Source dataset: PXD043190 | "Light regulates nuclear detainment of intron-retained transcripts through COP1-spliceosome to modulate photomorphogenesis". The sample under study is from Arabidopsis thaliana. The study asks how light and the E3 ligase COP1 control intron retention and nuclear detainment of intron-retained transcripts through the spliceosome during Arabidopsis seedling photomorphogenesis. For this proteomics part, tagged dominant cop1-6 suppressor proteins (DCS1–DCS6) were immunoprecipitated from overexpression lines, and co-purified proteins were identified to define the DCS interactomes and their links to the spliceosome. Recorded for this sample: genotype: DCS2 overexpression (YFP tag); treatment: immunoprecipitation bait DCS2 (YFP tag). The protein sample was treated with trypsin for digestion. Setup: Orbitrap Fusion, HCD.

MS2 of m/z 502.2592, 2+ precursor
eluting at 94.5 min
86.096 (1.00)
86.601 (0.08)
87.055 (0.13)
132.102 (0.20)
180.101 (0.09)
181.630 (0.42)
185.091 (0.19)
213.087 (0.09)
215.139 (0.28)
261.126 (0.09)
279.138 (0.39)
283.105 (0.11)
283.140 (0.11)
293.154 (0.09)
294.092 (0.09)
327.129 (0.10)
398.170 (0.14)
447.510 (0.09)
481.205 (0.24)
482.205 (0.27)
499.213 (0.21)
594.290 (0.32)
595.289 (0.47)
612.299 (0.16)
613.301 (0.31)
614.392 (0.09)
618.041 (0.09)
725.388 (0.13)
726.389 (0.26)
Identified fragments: y1 +L = 132.102, y2 +M[Oxidation] = 279.138, b2 +DP = 213.087, b3 +N = 327.129, b4 +A = 398.170, b5 +T = 499.213, b6 +I = 612.299, b7 +I = 725.388, y2-CH4SO = 215.139, y2-H2O = 261.126, b5-H2O = 481.205, b6-H2O = 594.290, a2 = 185.091, int(PNA) = 283.140, immonium L/I = 86.096, immonium N = 87.055
Candidates:
#1 DPNATIIM[Oxidation]L	99%
Formula: C43H74N10O15S
Theoretical neutral mass: 1002.5056 Da
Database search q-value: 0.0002
Measured neutral mass: 1002.504 Da
Specificity: one end was not made by the enzyme
Order taken from the database: D1-P2